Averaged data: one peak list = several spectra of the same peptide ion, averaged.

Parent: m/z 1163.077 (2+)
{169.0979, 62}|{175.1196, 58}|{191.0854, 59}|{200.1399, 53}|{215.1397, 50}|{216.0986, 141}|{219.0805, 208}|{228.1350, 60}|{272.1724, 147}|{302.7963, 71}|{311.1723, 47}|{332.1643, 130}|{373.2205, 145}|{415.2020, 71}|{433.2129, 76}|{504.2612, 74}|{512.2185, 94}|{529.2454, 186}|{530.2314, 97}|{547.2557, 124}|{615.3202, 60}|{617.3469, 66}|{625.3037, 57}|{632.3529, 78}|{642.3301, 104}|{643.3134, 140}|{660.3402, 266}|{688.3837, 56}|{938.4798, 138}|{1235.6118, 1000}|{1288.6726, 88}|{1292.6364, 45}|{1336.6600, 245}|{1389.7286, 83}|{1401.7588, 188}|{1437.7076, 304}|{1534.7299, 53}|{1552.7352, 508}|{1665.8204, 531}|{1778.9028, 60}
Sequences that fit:
  SMITNIIDTTPAESYALMTPR [confident]
PTMs: none
Elemental formula: C100H165N25O34S2
Calculated mass: 2324.1392 Da
Bond coverage: 16 of 20
Order not shown by the fragments: S1-M2, P11-E13, S14-Y15
Fragment annotation:
mz,ion
169.0979,internal PA
175.1196,y1
191.0854,a2
200.1399,internal NI-28
215.1397,internal IT
216.0986,internal TN
219.0805,b2
228.1350,internal NI
272.1724,y2
332.1643,b3
373.2205,y3
415.2020,b4-18
433.2129,b4
504.2612,y4
529.2454,b5-18
530.2314,b5-17
547.2557,b5
617.3469,y5
632.3529,a6
642.3301,b6-18
643.3134,b6-17
660.3402,b6
688.3837,y6
938.4798,y8
1235.6118,y11
1336.6600,y12
1437.7076,y13
1534.7299,y14-18
1552.7352,y14
1665.8204,y15
1778.9028,y16

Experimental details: The material is from Escherichia coli. The method of fragmentation was HCD.